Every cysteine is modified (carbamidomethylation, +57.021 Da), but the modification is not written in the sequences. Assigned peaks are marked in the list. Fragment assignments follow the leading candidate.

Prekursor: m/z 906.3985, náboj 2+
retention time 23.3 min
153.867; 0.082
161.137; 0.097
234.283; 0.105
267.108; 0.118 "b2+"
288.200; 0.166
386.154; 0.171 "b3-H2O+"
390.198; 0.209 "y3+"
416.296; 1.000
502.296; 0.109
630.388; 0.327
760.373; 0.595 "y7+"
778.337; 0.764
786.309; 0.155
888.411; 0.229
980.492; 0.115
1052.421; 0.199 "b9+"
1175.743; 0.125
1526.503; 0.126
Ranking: {"EHHNGNFTDPSSVNEK": "tentative"}
Observed mass: 1810.782 Da

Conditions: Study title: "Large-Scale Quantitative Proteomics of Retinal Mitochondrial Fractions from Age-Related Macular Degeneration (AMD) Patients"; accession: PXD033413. Source species: Homo sapiens. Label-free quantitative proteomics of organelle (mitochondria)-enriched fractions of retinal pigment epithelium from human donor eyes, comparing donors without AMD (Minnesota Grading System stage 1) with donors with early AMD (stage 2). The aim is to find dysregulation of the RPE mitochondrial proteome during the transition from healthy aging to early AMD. Sample conditions: material: retinal pigment epithelium, organelle-enriched fraction; clinical group: early AMD (Minnesota Grading System stage 2). Digestion was done with trypsin. Note that the instrument was Orbitrap Fusion Lumos.